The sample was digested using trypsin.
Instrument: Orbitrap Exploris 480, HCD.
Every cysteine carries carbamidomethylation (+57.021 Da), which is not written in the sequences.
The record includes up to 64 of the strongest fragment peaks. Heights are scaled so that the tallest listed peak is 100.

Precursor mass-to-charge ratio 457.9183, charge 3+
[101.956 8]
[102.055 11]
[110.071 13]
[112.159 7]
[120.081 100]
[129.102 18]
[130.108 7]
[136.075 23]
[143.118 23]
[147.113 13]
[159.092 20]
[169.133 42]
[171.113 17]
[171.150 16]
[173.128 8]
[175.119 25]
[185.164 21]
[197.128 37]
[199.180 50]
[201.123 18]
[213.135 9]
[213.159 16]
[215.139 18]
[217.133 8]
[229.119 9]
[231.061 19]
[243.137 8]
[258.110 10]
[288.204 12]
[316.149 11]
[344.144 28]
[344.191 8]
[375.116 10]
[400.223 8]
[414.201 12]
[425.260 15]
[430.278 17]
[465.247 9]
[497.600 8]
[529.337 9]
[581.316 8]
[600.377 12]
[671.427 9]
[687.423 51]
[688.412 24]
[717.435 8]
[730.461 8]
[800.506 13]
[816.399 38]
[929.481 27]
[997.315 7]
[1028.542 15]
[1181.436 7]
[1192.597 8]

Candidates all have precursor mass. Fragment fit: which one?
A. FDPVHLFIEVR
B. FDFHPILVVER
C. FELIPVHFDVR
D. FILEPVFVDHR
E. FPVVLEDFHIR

Which one? E, FPVVLEDFHIR.

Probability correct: 0.99
Fragment ions: 175.119 (y1); 288.204 (y2); 425.260 (y3); 213.135 (y3²⁺); 816.399 (y6); 929.481 (y7); 465.247 (y7²⁺); 1028.542 (y8); 344.191 (b3); 217.133 (a2); 102.055 (imm. E); 110.071 (imm. H); 120.081 (imm. F)